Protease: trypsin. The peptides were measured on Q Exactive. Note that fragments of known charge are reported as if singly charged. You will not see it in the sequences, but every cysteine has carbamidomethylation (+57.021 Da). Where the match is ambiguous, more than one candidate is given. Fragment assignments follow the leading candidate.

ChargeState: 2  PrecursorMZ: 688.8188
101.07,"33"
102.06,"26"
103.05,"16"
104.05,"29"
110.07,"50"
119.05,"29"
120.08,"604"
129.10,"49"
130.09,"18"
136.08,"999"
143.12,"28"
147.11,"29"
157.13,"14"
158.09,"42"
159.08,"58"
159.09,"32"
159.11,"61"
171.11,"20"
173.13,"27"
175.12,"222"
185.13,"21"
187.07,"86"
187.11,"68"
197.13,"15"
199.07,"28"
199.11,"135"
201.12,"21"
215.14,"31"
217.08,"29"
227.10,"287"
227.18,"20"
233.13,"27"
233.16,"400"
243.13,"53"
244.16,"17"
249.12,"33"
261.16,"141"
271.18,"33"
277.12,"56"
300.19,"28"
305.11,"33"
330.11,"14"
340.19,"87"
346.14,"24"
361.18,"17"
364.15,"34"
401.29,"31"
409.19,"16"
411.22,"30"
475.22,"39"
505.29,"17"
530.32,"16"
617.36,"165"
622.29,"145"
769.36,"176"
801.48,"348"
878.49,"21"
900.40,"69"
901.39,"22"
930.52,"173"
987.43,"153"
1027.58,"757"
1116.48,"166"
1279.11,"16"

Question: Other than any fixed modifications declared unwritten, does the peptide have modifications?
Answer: No, there is none to report.

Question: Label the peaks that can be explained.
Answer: 175.12 -> y1 +R, 361.18 -> y3 +AD, 475.22 -> y4 +N, 622.29 -> y5 +F, 769.36 -> y6 +F, 900.40 -> y7 +M, 987.43 -> y8 +S, 1116.48 -> y9 +E, 261.16 -> b2 +LF, 158.09 -> y1-NH3, 233.16 -> a2, 346.14 -> FES-H2O internal, 364.15 -> FES internal, 102.06 -> immonium E, 104.05 -> immonium M, 120.08 -> immonium F

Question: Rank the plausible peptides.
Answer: LFESMFFNADR (0.99)